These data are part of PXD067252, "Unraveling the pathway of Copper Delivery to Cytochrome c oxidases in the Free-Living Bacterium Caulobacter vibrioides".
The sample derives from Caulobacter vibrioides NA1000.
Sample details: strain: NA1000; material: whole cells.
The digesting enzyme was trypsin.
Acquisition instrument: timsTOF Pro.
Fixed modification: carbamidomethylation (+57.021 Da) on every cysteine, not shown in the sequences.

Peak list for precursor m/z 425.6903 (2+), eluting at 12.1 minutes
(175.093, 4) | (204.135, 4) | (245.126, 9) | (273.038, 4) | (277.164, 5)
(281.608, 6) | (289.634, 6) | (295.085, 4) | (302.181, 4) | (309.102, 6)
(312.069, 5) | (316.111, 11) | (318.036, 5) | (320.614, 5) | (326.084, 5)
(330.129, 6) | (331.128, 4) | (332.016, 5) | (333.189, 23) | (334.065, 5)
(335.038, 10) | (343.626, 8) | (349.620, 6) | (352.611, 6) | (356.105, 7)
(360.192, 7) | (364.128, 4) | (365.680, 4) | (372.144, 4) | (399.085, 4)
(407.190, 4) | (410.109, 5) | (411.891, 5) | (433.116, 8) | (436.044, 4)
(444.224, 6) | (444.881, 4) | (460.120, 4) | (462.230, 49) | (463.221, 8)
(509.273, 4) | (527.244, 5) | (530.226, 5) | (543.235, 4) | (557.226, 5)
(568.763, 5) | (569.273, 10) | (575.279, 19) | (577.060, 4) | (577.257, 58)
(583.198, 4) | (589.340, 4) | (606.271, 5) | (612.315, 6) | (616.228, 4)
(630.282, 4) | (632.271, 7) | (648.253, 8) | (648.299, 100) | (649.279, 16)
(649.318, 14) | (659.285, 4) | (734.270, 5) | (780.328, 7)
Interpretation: AMADEASR
Chance of being right: 0.99
Molecular formula: C32H55N11O14S
Calculated mass: 849.3651 Da
Explained intensity: 44%
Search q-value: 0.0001
From protein: HipB-related transcriptional regulatory protein (CCNA_03267, A0A0H3CB76)
Measured neutral mass: 849.366 Da
Order not shown by the fragments: A1-M2, A6-R8
Annotation: 175.093 (a2); 245.126 (y2-NH3); 316.111 (internal ADE); 333.189 (y3); 444.224 (y4-H2O); 462.230 (y4); 577.257 (y5); 630.282 (y6-H2O); 648.299 (y6)